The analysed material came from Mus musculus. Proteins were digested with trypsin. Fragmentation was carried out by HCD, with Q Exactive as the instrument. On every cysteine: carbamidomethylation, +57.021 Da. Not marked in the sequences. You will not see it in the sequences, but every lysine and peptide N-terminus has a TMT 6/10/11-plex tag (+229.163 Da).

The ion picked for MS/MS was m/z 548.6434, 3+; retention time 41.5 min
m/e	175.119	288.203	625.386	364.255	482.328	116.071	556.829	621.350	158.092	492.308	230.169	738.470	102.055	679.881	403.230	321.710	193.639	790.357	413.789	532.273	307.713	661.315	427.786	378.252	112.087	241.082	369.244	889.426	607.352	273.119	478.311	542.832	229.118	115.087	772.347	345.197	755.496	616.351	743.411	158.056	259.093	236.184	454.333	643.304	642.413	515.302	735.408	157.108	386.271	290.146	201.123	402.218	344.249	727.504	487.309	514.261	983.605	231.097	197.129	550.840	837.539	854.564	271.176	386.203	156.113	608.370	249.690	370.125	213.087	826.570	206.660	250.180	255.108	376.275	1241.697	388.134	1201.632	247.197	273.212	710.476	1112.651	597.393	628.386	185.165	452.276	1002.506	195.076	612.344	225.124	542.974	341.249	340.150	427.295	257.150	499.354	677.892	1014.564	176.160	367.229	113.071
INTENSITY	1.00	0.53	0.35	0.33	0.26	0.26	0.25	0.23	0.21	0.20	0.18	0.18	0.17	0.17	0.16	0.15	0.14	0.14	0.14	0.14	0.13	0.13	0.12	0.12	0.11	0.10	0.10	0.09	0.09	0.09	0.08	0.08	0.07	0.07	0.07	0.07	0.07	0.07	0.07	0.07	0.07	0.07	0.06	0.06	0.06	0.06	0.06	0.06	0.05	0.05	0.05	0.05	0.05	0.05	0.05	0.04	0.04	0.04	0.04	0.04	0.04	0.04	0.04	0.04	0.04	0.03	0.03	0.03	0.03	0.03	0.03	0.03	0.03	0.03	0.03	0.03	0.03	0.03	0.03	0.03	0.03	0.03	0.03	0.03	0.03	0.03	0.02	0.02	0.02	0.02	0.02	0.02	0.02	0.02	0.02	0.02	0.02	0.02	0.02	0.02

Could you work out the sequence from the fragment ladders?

The precursor at m/z 548.6434, charge 3+, has a neutral mass of 1642.908 Da.

Reading the y ions from the C-terminus, with water plus a proton (19.018) as the start:
y1 175.119: +156.101 = R
y2 290.146: +115.027 = D
y3 403.230: +113.084 = L/I
y4 532.273: +129.043 = E
y5 661.315: +129.042 = E
y6 790.357: +129.042 = E
The whole peptide (MH+) lies 853.56 above the last y ion, matching a stretch of undetermined residues

Start at 1.007 (a proton) and follow the b series from the N-terminus:
b1 386.271: +385.264 = R with the terminal +229.16
b2 499.354: +113.083 = L/I
b? 854.564: +355.210 = a stretch of undetermined residues
b? 983.605: +129.041 = E
b? 1112.651: +129.046 = E
b? 1241.697: +129.046 = E
From the final b ion to the whole peptide (MH+ minus water): 384.21 = a stretch of undetermined residues

Sequence with mass gaps: RL<355.210>EEELDR. Each L may be isoleucine.

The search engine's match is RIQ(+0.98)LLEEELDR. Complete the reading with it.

Q(+0.98)LL accounts for the 355.210 gap (calc. 355.211).
The peptide's calculated mass is 1642.909 Da.

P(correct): 98%
Ions assigned:
175.119,y1
290.146,y2
403.230,y3
532.273,y4
661.315,y5
790.357,y6
386.271,b1
193.639,b1^2+
499.354,b2
250.180,b2^2+
854.564,b5
427.786,b5^2+
983.605,b6
492.308,b6^2+
1112.651,b7
556.829,b7^2+
1241.697,b8
621.350,b8^2+
677.892,b9^2+
735.408,b10^2+
157.108,y1-H2O
158.092,y1-NH3
273.119,y2-NH3
386.203,y3-NH3
514.261,y4-H2O
643.304,y5-H2O
772.347,y6-H2O
482.328,b2-NH3
837.539,b5-NH3
612.344,b8-H2O^2+
826.570,a5
201.123,int. LD-CO
229.118,int. LD
231.097,int. EE-CO
241.082,int. EE-H2O
259.093,int. EE
370.125,int. EEE-H2O
388.134,int. EEE
102.055,imm(E)
112.087,imm(R-NH3)
230.169,intact tag